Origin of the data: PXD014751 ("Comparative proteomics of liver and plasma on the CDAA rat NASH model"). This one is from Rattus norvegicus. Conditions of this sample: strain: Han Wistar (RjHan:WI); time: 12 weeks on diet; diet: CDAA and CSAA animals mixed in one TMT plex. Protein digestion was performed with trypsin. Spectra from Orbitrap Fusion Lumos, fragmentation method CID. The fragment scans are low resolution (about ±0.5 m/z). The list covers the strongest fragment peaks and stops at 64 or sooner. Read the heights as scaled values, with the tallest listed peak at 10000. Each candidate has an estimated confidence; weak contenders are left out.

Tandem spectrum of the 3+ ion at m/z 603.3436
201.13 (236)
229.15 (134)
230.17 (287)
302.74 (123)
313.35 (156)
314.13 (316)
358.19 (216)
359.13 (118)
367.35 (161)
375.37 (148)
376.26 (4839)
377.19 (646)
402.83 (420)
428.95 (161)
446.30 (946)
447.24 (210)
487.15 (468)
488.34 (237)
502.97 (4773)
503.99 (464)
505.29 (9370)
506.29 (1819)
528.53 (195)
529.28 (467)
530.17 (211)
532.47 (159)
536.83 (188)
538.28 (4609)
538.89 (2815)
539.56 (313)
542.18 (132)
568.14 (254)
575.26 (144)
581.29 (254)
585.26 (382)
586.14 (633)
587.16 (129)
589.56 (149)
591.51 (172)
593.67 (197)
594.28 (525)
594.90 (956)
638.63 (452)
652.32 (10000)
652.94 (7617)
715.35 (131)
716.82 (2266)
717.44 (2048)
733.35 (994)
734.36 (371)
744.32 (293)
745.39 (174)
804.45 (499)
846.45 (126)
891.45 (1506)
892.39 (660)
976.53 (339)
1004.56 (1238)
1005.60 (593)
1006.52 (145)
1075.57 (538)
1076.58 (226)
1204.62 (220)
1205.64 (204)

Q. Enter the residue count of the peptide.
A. Residues: 12.

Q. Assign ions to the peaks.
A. 376.26 -> y1, 505.29 -> y2, 804.45 -> y5, 402.83 -> y5++, 744.32 -> b5, 891.45 -> b6, 446.30 -> b6++, 1004.56 -> b7, 502.97 -> b7++, 1075.57 -> b8, 538.28 -> b8++, 1204.62 -> b9, 652.32 -> b10++, 716.82 -> b11++, 529.28 -> b8-H2O++, 733.35 -> y4 or y11++, 377.19 -> y1 isotope, 506.29 -> y2 isotope, 745.39 -> b5 isotope, 892.39 -> b6 isotope, 1005.60 -> b7 isotope, 1076.58 -> b8 isotope, 1205.64 -> b9 isotope

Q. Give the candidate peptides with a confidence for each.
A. [+229.1629]-NLTDAFLAEVEK[+229.1629] (high)

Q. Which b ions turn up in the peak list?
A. b5, b6, b7, b8, b9, b10 and b11.

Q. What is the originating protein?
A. Cytochrome P450 2D1 (Cyp2d1, P10633), residues 273 to 284; number of other genes with the same peptide: 2.